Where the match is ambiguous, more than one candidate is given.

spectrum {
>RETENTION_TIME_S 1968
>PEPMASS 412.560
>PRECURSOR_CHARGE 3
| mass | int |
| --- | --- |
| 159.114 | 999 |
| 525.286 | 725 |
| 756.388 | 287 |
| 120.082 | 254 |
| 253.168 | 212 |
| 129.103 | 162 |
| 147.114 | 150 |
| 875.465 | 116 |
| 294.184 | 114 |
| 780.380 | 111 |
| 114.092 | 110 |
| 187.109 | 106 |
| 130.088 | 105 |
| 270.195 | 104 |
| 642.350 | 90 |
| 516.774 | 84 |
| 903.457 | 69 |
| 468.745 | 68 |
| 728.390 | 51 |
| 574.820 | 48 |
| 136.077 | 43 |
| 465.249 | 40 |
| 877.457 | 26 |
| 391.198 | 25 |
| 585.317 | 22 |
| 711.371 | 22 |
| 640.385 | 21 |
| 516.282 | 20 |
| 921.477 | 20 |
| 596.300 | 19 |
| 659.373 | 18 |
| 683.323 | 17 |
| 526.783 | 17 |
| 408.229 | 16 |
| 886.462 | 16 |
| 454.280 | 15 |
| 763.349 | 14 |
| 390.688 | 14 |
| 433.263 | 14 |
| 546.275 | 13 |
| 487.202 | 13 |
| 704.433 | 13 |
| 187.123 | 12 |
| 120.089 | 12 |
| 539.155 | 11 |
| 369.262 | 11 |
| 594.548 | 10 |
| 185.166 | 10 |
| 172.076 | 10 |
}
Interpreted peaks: 120.082: Imm-F | 129.103: y1-H2O | 130.088: y1-NH3 | 147.114: y1 | 159.114: a2 | 187.109: b2 | 270.195: internal LR | 294.184: y2 | 369.262: internal VLR | 390.688: y7 2+ | 391.198: y3-NH3 | 408.229: y3 | 454.280: internal LRPS | 465.249: y4 | 468.745: y8 2+ | 487.202: internal PSMGN | 516.282: y9-H2O 2+ | 516.774: y9-NH3 2+ | 525.286: y9 2+ | 574.820: y10 2+ | 596.300: y5 | 640.385: b6 | 683.323: y6 | 763.349: y7-NH3 | 780.380: y7
Putative peptide: SVLRPSMGNFK
Confidence in the match: very high, 99%
Bond coverage: 10 of 10 | Order not shown by the fragments: none

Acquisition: Material from Homo sapiens was analysed. Tandem mass spectra were obtained by HCD.